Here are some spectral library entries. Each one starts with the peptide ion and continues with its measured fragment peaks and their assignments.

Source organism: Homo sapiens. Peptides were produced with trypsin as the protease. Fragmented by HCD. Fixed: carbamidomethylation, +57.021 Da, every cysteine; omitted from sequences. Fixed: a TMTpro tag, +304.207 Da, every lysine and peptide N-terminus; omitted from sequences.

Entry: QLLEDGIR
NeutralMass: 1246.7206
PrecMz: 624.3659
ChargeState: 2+
mz_array: [110.07, 112.09, 115.09, 116.07, 120.08, 121.29, 121.40, 143.12, 158.09, 166.05, 171.11, 175.12, 230.17, 232.18, 233.18, 271.18, 305.22, 310.19, 328.20, 345.22, 388.29, 405.28, 415.18, 418.30, 433.27, 443.22, 451.32, 460.25, 518.36, 546.36, 580.36, 589.29, 659.44, 702.38, 763.44, 780.48, 788.48, 815.46, 856.52, 858.52, 903.51, 909.51, 943.52, 960.53, 1015.55, 1018.56, 1068.57, 1069.56, 1072.58, 1073.58, 1074.58, 1075.58, 1085.59, 1086.59, 1087.59, 1090.60, 1091.60, 1092.61, 1114.59, 1116.58, 1117.59, 1118.59, 1119.60, 1121.60]
intensity_array: [8, 2, 2, 3, 5, 2, 2, 5, 8, 4, 3, 33, 7, 2, 2, 2, 7, 4, 4, 100, 2, 2, 2, 2, 16, 3, 6, 12, 2, 16, 2, 2, 10, 4, 2, 2, 5, 7, 2, 2, 14, 2, 2, 11, 2, 4, 2, 6, 4, 6, 7, 8, 10, 30, 37, 27, 36, 49, 2, 2, 2, 2, 3, 3]
ion: [null, "immonium R-NH3", null, null, null, null, null, "internal GI-CO", "y_1-NH3", null, "internal GI", "y_1", null, null, null, "y_2-NH3", "tag ion", null, "y_3-NH3", "y_3", null, "a_1", "internal LEDG", null, "b_1", "y_4-NH3", null, "y_4", "a_2", "b_2", null, "y_5", "b_3", "y_6", null, null, "b_4", "y_7", null, null, "b_5", null, null, "b_6", null, null, null, null, null, null, null, null, null, null, null, null, null, null, null, null, null, null, null, null]
Confidence in the match: very strong, 99%

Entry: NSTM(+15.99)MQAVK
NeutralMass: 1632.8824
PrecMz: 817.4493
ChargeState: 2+
mz_array: [114.16, 120.13, 165.66, 171.36, 197.66, 227.75, 230.17, 233.18, 234.91, 239.86, 289.21, 305.21, 324.98, 350.99, 391.26, 419.26, 451.32, 462.30, 506.29, 550.39, 600.20, 607.34, 621.43, 690.38, 741.43, 754.37, 776.93, 785.45, 814.95, 821.42, 880.53, 937.55, 949.48, 963.56, 1013.48, 1020.51, 1111.58, 1119.58, 1151.64, 1183.58, 1391.73, 1407.76, 1408.76, 1409.75, 1412.77, 1413.77, 1414.77, 1476.74, 1478.78, 1499.53]
intensity_array: [9, 8, 9, 10, 9, 50, 34, 23, 9, 11, 9, 18, 8, 10, 17, 44, 94, 9, 12, 26, 9, 12, 19, 19, 15, 17, 10, 100, 11, 23, 19, 21, 31, 18, 14, 35, 10, 35, 11, 12, 10, 14, 23, 48, 20, 26, 40, 10, 12, 10]
ion: [null, null, null, null, null, null, null, null, null, null, null, "tag ion", null, null, "a_1", "b_1", "y_1", null, "b_2", "y_2", null, "b_3", "y_3", "b_4-CH4SO", null, "b_4", null, "precursor-CH4SO 2+", null, "b_5-CH4SO", "y_5", null, "b_6-CH4SO", "y_6-CH4SO", "b_6", "b_7-CH4SO", "y_7-NH3", "b_8-CH4SO", "y_8-CH4SO", "b_8", null, null, null, null, null, null, null, null, null, null]
Confidence in the match: very strong, 99%

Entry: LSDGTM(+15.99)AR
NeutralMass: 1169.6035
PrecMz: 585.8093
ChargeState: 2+
mz_array: [112.09, 158.09, 175.12, 229.13, 230.17, 233.18, 246.16, 272.13, 303.18, 305.22, 312.17, 380.71, 386.19, 387.20, 390.31, 412.19, 418.30, 487.26, 531.80, 544.80, 548.37, 551.26, 553.81, 577.86, 578.30, 592.36, 620.36, 677.38, 689.32, 694.41, 750.43, 753.32, 760.42, 778.43, 861.46, 874.44, 877.45, 927.46, 928.45, 931.46, 932.48, 933.47, 934.47, 944.48, 945.48, 946.47, 949.48, 950.49, 951.49, 973.47, 974.47, 976.48, 978.47, 1009.47, 1009.62, 1010.47, 1010.61, 1013.50, 1013.61, 1014.49, 1014.62, 1015.49, 1015.62, 1016.63]
intensity_array: [3, 6, 18, 3, 4, 3, 6, 2, 25, 5, 4, 3, 3, 11, 4, 3, 7, 44, 3, 4, 3, 9, 100, 3, 4, 11, 13, 4, 7, 3, 4, 2, 5, 8, 4, 3, 4, 3, 7, 3, 4, 4, 4, 13, 35, 46, 22, 24, 28, 3, 3, 3, 2, 6, 5, 8, 10, 4, 4, 5, 5, 6, 6, 6]
ion: ["immonium R-NH3", "y_1-NH3", "y_1", "y_2-NH3", null, null, "y_2", null, null, "tag ion", null, null, null, null, "a_1", null, "b_1", "y_5-CH4SO", null, null, null, "y_5", "precursor-CH4SO 2+", null, null, "a_3", "b_3", "b_4", "y_7-CH4SO", null, "a_5", "y_7", "b_5-H2O", "b_5", "b_6-CH4SO", null, null, null, null, null, null, null, null, null, null, null, null, null, null, null, null, null, null, null, null, null, null, null, null, null, null, null, null, null]
Confidence in the match: very strong, 99%